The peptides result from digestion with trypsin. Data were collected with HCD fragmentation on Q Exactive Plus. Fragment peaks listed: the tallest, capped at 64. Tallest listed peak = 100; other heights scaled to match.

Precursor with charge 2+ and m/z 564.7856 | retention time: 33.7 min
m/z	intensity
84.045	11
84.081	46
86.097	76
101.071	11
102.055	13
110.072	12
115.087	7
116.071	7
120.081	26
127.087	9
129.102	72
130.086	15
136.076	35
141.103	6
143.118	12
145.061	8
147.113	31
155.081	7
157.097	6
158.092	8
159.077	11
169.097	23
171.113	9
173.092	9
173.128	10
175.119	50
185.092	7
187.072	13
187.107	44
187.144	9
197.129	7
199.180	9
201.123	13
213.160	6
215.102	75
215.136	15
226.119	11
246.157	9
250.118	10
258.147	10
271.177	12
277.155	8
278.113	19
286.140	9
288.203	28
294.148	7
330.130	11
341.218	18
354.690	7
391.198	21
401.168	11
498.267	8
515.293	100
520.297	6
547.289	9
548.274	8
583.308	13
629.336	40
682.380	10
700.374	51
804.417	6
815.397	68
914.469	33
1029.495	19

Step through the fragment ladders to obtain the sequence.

The precursor is at m/z 564.7856, its charge is 2+, and its neutral mass is 1127.557 Da.

Stepping through the y ions from the C-terminus, beginning from water plus a proton (19.018):
y1 175.119: +156.101 = R
y2 246.157: +71.038 = A
y? 515.293: +269.136 = an open gap
y? 629.336: +114.043 = N
y? 700.374: +71.038 = A
y? 815.397: +115.023 = D
y? 914.469: +99.072 = V
y? 1029.495: +115.026 = D
Step from the last y ion to MH+: 99.07 = V

Putting the steps together: VDVDAN(269.136 Da)AR. This is not a full sequence.

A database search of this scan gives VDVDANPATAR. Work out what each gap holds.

PAT accounts for the 269.136 gap (calc. 269.138).
Peptide mass: 1127.557 Da (calculated).

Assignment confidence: 99%
Annotation: y1-NH3 = 158.09, y1 = 175.12, a2 = 187.11, b2 = 215.10, y2 = 246.16, y5²⁺ = 258.15, VDA internal = 286.14, DVD internal = 330.13, DVDA internal = 401.17, y5-NH3 = 498.27, y5 = 515.29, y6 = 629.34, y7 = 700.37, y8 = 815.40, y9 = 914.47, y10 = 1029.50